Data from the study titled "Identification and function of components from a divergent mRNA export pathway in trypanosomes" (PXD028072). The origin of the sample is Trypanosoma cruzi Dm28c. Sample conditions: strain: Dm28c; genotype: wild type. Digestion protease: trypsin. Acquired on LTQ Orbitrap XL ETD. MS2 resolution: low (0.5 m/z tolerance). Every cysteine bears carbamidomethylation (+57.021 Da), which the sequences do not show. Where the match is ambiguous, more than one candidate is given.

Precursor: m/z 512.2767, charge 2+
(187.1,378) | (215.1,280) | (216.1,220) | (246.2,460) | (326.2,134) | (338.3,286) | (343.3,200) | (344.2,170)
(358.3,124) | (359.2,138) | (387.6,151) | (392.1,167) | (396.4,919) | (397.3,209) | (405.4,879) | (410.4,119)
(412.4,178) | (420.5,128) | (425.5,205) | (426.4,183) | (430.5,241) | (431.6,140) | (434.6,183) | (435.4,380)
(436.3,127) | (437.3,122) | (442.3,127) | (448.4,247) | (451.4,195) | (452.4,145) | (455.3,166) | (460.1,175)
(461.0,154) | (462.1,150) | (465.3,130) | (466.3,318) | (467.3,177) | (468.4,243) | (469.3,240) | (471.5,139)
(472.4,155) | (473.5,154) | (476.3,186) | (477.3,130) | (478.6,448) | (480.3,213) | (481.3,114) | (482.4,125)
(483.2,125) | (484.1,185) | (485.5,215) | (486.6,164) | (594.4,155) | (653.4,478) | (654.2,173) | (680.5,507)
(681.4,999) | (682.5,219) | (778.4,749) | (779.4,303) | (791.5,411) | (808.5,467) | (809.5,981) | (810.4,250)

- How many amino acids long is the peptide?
  Peptide length = 9 residues.

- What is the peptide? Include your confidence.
  SKQYGVDVK (very likely)

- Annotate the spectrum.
    246.2 y2
  326.2 b3-H2O
  343.3 y3-H2O
  680.5 y6
  778.4 b7
  779.4 b7 M+1
  808.5 y7

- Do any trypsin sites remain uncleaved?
  The missed-cleavage count is 1, with no cut after K2.

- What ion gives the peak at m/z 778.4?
  m/z: 778.4 | Ion: b7 | Description: the first 7 residues (SKQYGVD), charge 1+

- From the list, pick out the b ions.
  b7.

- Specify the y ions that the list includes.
  y2, y6 and y7.